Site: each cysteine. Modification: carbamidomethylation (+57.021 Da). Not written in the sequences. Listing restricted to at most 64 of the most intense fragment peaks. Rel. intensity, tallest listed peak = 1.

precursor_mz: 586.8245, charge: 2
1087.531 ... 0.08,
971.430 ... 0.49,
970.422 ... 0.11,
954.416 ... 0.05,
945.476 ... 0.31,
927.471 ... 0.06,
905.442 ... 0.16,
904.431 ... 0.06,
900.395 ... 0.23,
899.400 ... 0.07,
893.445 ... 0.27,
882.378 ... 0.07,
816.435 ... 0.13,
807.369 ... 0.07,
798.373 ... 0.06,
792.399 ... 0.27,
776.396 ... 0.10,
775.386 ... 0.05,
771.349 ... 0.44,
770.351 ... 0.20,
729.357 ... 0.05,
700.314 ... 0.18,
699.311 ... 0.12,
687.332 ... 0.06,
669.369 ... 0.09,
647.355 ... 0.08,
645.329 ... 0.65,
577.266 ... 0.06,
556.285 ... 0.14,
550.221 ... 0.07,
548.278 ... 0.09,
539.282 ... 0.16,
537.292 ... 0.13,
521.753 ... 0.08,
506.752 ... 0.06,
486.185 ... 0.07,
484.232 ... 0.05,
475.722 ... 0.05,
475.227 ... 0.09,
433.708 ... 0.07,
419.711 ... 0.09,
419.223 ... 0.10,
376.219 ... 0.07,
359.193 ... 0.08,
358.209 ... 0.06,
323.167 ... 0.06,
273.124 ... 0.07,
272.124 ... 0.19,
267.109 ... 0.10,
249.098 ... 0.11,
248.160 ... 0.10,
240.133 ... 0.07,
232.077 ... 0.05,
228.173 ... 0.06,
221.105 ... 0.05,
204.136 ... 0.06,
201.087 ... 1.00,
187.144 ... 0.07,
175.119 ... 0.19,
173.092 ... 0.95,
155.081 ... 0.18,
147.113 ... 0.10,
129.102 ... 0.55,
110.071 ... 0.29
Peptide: VKEFLHSQGK
Assignment confidence: strong
Modifications: none
Molecular formula: C53H85N15O15
Precursor mass error: -0.4 ppm
Share of listed intensity explained: 20%
Residues whose order the peaks leave open: S7-Q8
Peaks accounted for: 110.071 (imm H); 129.102 (y_1-H2O); 147.113 (y_1); 204.136 (y_2); 228.173 (b_2); 419.223 (y_4); 537.292 (y_9 2+); 556.285 (y_5); 669.369 (y_6); 816.435 (y_7); 927.471 (y_8-H2O); 945.476 (y_8)
Probably co-isolated: AEAEACYQTK, 2+, precursor 585.76. Ions: 201.087 (b_2); 248.160 (y_2); 272.124 (b_3); 376.219 (y_3); 539.282 (y_4); 699.311 (y_5); 770.351 (y_6); 899.400 (y_7)

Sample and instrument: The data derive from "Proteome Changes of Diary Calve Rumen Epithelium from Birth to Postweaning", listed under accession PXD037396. Organism(s): Bos taurus. Conditions of this sample: strain: Holstein; material: rumen epithelium. Peptides were produced with trypsin as the protease. Fragment spectra were generated by HCD and measured on Q Exactive HF.